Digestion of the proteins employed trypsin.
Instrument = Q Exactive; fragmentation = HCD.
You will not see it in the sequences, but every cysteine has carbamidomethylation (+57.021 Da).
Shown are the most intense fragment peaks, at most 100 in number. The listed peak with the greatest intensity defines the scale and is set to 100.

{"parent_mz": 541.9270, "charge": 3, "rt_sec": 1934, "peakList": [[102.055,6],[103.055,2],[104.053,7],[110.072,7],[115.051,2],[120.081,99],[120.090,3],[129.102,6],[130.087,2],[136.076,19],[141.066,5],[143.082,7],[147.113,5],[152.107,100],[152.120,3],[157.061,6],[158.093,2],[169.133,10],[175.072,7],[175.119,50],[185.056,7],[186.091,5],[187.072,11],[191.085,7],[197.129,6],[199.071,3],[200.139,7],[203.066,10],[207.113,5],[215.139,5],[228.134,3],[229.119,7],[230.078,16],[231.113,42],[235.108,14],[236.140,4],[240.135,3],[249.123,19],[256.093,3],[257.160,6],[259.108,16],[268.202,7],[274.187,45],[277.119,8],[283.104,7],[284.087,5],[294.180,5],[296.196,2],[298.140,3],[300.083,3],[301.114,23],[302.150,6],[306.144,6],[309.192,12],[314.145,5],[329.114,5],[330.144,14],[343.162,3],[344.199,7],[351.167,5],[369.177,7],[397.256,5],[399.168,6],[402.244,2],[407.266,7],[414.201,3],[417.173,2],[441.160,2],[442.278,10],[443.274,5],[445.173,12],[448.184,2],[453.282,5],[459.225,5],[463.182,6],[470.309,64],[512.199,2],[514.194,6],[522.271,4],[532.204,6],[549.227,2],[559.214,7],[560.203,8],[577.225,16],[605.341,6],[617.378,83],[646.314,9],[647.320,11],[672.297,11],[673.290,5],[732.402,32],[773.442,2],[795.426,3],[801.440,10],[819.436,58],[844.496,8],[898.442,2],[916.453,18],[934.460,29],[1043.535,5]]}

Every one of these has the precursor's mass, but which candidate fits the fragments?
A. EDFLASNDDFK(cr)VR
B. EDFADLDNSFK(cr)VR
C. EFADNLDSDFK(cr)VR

Candidate C: EFADNLDSDFK(cr)VR.

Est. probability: 0.99
Marked peaks:
a1 102.055
imm F 120.081
y1-NH3 158.093
internal-DS-CO 175.072
y1 175.119
internal-DS-H2O 185.056
internal-AD 187.072
internal-NL-CO 200.139
internal-DS 203.066
internal-NL 228.134
internal-LD 229.119
internal-DN 230.078
a2 249.123
y2-NH3 257.160
b2-H2O 259.108
internal-K(cr)V-CO 268.202
y2 274.187
b2 277.119
internal-K(cr)V 296.196
internal-ADN 301.114
y4 2+ 309.192
b3-H2O 330.144
internal-DNL 343.162
internal-FK(cr) 344.199
internal-ADNL 414.201
b4-H2O 445.173
internal-FADN 448.184
y3-NH3 453.282
y7-NH3 2+ 459.225
b4 463.182
y3 470.309
a5 549.227
b5-H2O 559.214
b5-NH3 560.203
b5 577.225
y4 617.378
b6-H2O 672.297
y5 732.402
y6 819.436
y7-H2O 916.453
y7 934.460